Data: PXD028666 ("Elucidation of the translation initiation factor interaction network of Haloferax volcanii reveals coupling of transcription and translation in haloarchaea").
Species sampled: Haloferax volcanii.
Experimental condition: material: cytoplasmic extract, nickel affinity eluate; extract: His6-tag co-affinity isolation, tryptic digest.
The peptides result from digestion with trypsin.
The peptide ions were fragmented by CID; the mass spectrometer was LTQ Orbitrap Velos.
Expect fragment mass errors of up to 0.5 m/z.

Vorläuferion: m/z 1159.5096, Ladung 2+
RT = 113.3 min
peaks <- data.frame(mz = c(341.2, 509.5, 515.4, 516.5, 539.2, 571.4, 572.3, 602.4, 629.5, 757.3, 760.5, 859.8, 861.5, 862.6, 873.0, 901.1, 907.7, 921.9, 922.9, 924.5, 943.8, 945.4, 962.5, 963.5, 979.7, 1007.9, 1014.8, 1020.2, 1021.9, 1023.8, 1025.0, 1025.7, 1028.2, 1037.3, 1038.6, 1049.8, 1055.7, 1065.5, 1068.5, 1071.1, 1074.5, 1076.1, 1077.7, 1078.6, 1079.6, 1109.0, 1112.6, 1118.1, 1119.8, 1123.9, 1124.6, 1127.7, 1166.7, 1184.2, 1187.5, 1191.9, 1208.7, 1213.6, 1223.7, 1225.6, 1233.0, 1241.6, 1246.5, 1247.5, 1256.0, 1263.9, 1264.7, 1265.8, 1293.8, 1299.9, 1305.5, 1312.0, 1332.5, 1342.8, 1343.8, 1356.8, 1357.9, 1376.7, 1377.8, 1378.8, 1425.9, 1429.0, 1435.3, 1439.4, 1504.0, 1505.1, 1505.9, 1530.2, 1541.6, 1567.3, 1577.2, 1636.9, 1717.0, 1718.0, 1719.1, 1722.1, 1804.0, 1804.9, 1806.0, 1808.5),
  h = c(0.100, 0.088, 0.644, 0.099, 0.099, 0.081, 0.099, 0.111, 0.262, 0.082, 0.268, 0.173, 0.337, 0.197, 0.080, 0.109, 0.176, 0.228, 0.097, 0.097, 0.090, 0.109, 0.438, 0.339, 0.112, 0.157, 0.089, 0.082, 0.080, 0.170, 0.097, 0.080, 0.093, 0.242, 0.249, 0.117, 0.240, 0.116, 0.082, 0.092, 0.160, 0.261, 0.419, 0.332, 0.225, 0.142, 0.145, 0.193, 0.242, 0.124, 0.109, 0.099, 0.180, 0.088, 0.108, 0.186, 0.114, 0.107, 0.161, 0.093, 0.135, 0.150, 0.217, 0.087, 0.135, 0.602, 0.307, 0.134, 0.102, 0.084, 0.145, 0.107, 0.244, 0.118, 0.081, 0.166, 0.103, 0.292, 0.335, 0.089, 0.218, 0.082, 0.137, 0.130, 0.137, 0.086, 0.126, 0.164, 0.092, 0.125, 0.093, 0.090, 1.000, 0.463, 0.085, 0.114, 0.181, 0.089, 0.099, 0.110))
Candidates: {"GLGEMNPDQLWDTTMNPENR": "99%"}
PTMs: none
Formula: C96H148N28O35S2
Monoisotopic mass: 2317.0103 Da
Source protein: DNA gyrase subunit B (gyrB, D4GZ01)
Protein's organism: Haloferax volcanii
Stretches of unproven order: G1-N6, P7-Q9, P17-R20
Assigned peaks: y4 at 515.4, y4 isotope at 516.5, b6 at 602.4, y5 at 629.5, y6 at 760.5, y7 at 861.5, y7 isotope at 862.6, b9-H2O at 924.5, y8 at 962.5, y8 isotope at 963.5, b10-NH3 at 1038.6, b10 at 1055.7, y9 at 1077.7, y9 isotope at 1078.6, b11-H2O at 1223.7, b11 at 1241.6, y10 at 1263.9, y10 isotope at 1264.7, b12 at 1356.8, b12 isotope at 1357.9, y11 at 1376.7, y14 at 1717.0, y14 isotope at 1718.0, b16 at 1804.0, b16 isotope at 1804.9